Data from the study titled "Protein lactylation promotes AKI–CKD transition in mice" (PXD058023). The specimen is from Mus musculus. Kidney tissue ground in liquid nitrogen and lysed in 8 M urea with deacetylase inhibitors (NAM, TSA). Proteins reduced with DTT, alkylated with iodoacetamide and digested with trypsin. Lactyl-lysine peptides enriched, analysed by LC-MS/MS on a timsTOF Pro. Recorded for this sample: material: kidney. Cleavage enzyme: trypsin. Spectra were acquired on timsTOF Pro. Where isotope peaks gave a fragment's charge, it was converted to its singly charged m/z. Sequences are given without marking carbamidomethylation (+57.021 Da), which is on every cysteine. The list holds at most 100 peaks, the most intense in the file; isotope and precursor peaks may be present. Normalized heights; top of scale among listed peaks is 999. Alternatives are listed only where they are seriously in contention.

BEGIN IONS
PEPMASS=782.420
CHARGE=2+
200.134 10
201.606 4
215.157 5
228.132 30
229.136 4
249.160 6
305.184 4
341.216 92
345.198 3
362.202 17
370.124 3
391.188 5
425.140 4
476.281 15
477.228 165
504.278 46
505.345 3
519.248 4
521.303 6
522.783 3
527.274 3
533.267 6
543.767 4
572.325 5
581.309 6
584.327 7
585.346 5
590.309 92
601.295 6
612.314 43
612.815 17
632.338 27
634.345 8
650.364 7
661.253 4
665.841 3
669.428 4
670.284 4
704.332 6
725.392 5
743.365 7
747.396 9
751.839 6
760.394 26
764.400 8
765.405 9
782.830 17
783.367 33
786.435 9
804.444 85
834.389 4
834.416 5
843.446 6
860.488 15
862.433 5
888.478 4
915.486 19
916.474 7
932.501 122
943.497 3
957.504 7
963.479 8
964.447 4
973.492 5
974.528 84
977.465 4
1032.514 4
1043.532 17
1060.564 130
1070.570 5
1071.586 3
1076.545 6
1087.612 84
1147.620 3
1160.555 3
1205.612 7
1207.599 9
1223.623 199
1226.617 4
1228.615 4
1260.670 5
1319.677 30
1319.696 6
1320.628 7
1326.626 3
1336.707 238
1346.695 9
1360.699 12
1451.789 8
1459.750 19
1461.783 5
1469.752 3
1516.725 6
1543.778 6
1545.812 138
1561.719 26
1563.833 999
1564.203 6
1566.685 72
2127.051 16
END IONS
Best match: NIIYQQK(+86.04)IDGTGK - 90%
Modifications: hydroxyisobutyrylation on K7; Chemical formula: C69H114N18O23; Explained intensity: 80%; Backbone bonds with an ion: 11 of 12; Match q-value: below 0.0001; Observed mass: 1562.825 Da
Ion assignments: b2 at 228.132 | b2 isotope at 229.136 | y3 at 305.184 | b3 at 341.216 | y4 at 362.202 | y5 at 477.228 | b4 at 504.278 | int(IYQQ) at 533.267 | y6 at 590.309 | y10++ at 612.314 | y10++ isotope at 612.815 | b5 at 632.338 | y12++ at 725.392 | b6-NH3 at 743.365 | b6 at 760.394 | y7-H2O at 786.435 | y7 at 804.444 | y8-NH3 at 915.486 | y8 at 932.501 | b7-NH3 at 957.504 | b7 at 974.528 | y9-NH3 at 1043.532 | y9 at 1060.564 | b8-NH3 at 1070.570 | b8 at 1087.612 | y10-H2O at 1205.612 | y10 at 1223.623 | y11-NH3 at 1319.677 | y11 at 1336.707 | b11 at 1360.699 | parent at 1563.833